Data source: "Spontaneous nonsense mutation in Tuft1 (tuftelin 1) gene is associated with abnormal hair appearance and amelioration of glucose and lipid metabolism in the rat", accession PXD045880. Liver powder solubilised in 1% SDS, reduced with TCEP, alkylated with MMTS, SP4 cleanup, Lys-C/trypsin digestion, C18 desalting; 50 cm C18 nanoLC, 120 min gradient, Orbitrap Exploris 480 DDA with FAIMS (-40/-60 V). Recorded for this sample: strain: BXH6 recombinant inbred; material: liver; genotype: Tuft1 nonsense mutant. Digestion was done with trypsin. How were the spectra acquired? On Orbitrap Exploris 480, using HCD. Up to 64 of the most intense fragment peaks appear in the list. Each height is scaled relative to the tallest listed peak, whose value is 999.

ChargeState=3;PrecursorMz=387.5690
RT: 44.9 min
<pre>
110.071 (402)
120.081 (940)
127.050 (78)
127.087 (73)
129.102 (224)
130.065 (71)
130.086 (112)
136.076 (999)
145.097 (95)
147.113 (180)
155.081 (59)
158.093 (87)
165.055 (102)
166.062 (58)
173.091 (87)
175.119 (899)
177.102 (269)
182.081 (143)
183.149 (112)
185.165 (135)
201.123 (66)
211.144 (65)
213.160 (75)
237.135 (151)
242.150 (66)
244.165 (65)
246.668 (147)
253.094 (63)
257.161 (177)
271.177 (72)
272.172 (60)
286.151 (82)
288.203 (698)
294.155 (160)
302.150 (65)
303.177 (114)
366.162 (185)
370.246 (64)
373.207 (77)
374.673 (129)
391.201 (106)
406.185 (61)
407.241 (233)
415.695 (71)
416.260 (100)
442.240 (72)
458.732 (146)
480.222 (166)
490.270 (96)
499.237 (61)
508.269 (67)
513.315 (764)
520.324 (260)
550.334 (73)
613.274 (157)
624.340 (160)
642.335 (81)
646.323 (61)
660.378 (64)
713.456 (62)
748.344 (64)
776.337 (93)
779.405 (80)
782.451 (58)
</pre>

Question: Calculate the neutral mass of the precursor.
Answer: With 1.00728 as the proton mass, (m/z − 1.00728) × 3 = 1159.685 Da.

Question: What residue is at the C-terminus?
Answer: Arginine, written R.

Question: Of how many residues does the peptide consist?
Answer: Number of residues: 10.

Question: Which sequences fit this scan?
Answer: {"VHGLLQPLQR": 0.99}

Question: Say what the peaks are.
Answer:
- 110.071: imm(H)
- 158.093: y1-NH3
- 175.119: y1
- 237.135: b2
- 257.161: y4²⁺
- 286.151: y2-NH3
- 294.155: b3
- 303.177: y2
- 407.241: b4
- 416.260: y3
- 513.315: y4
- 520.324: b5
- 624.340: y5-NH3
Likely interfering peptide: FVHDNYVIR [z=3] - y2 288.203, y4 550.334, b5 613.274, b6 776.337, y6 779.405